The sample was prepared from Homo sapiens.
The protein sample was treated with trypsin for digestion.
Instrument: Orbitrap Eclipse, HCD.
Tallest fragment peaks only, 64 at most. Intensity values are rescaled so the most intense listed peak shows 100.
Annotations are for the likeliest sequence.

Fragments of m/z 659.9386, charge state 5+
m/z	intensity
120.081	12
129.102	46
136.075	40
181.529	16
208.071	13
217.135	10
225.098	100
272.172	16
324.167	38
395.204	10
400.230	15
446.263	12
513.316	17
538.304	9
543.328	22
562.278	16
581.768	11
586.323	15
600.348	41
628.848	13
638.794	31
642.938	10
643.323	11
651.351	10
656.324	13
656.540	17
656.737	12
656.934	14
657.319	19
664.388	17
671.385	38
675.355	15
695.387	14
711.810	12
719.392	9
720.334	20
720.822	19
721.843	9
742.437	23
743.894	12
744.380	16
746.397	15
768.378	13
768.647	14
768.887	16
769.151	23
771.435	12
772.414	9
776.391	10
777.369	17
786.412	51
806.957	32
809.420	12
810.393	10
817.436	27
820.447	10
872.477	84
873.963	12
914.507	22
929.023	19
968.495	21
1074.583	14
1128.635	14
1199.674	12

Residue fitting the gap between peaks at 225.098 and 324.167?
The difference is 99.069, which corresponds to valine (V), residue mass 99.068.

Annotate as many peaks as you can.
y2 +PR 272.17; y3 +Q 400.23; y4 +L 513.32; y5 +S 600.35; y6 +A 671.39; y7 +D 786.41; y8 +K 914.51; y10 +TI 1128.64; y11 +A 1199.67; y12^2 +K 664.39; y14^2 +GV 742.44; y15^2 +E 806.96; y15^3 538.30; y16^2 +M 872.48; y17^2 +I 929.02; b2 +SH 225.10; b3 +V 324.17; b4 +A 395.20; b10^2 581.77; b11^2 +N 638.79; b12-17^2 711.81; parent-17^5 656.54; Y immonium 136.08; parent-17^5 M+1 656.74; parent-17^5 M+2 656.93

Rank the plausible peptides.
SHVATC(+57.02)SKYQNYIMEGVKATIKDASLQPR [firm, 99%]

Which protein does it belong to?
E3 ubiquitin-protein ligase RNF114 (RNF114, Q9Y508), residues 105 to 133.

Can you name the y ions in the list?
y2, y3, y4, y5, y6, y7, y8, y10, y11, y12, y14, y15, y16 and y17.

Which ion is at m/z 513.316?
The identity of the m/z 513.316 peak is y4: the last 4 residues (LQPR), charge 1+.

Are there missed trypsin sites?
The peptide has 3, after K8, K18 and K22.